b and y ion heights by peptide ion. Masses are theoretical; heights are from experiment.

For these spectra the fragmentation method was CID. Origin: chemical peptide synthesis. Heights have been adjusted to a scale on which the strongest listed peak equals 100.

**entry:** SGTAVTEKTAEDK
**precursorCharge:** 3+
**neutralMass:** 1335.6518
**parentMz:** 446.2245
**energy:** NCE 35
| mass/charge | Intensity [%] | annotation |
| :-: | :-: | :-: |
| 145.061 | 6 | b2 |
| 147.113 | 4 | y1 |
| 196.095 | 1 | y3^2 |
| 246.108 | 6 | b3 |
| 262.140 | 37 | y2 |
| 282.137 | 5 | y5^2 |
| 317.146 | 3 | b4 |
| 346.185 | 3 | y6^2 |
| 387.703 | 4 | b8^2 |
| 410.706 | 4 | y7^2 |
| 416.214 | 8 | b5 |
| 438.227 | 2 | b9^2 |
| 461.230 | 29 | y8^2 |
| 462.219 | 7 | y4 |
| 510.764 | 49 | y9^2 |
| 517.262 | 2 | b6 |
| 538.267 | 11 | b11^2 |
| 546.283 | 80 | y10^2 |
| 563.267 | 10 | y5 |
| 595.780 | 4 | b12^2 |
| 596.806 | 100 | y11^2 |
| 625.317 | 20 | y12^2 |
| 646.304 | 1 | b7 |
| 691.362 | 1 | y6 |
| 774.399 | 1 | b8 |
| 820.405 | 1 | y7 |
| 875.447 | 1 | b9 |
| 921.452 | 1 | y8 |
| 946.484 | 1 | b10 |
| 1075.527 | 1 | b11 |

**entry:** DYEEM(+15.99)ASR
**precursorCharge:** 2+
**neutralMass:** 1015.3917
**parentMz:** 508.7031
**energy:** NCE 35
| mass/charge | Intensity [%] | annotation |
| :-: | :-: | :-: |
| 175.119 | 18 | y1 |
| 240.615 | 5 | y4^2 |
| 262.151 | 35 | y2 |
| 279.098 | 34 | b2 |
| 305.137 | 2 | y5^2 |
| 333.188 | 21 | y3 |
| 369.658 | 44 | y6^2 |
| 408.140 | 31 | b3 |
| 451.190 | 15 | y7^2 |
| 480.223 | 45 | y4 |
| 537.183 | 11 | b4 |
| 609.266 | 60 | y5 |
| 684.218 | 9 | b5 |
| 738.309 | 100 | y6 |
| 755.255 | 55 | b6 |
| 842.287 | 21 | b7 |
| 901.372 | 3 | y7 |

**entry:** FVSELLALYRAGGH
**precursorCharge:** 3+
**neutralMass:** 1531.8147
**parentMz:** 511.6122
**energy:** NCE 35
| mass/charge | Intensity [%] | annotation |
| :-: | :-: | :-: |
| 156.077 | 1 | y1 |
| 171.082 | 1 | y4^2 |
| 213.098 | 1 | y2 |
| 247.144 | 8 | b2 |
| 249.133 | 1 | y5^2 |
| 270.120 | 1 | y3 |
| 330.664 | 1 | y6^2 |
| 334.176 | 1 | b3 |
| 341.157 | 1 | y4 |
| 387.206 | 1 | y7^2 |
| 422.725 | 3 | y8^2 |
| 463.219 | 1 | b4 |
| 479.267 | 3 | y9^2 |
| 497.258 | 1 | y5 |
| 535.809 | 4 | y10^2 |
| 576.303 | 1 | b5 |
| 596.840 | 1 | b10^2 |
| 600.330 | 3 | y11^2 |
| 632.358 | 1 | b11^2 |
| 643.846 | 100 | y12^2 |
| 660.321 | 1 | y6 |
| 689.380 | 1 | b13^2 |
| 689.387 | 1 | b6 |
| 693.380 | 3 | y13^2 |
| 760.424 | 1 | b7 |
| 773.405 | 1 | y7 |
| 844.442 | 1 | y8 |
| 873.508 | 1 | b8 |
| 957.526 | 1 | y9 |
| 1036.571 | 1 | b9 |
| 1070.611 | 1 | y10 |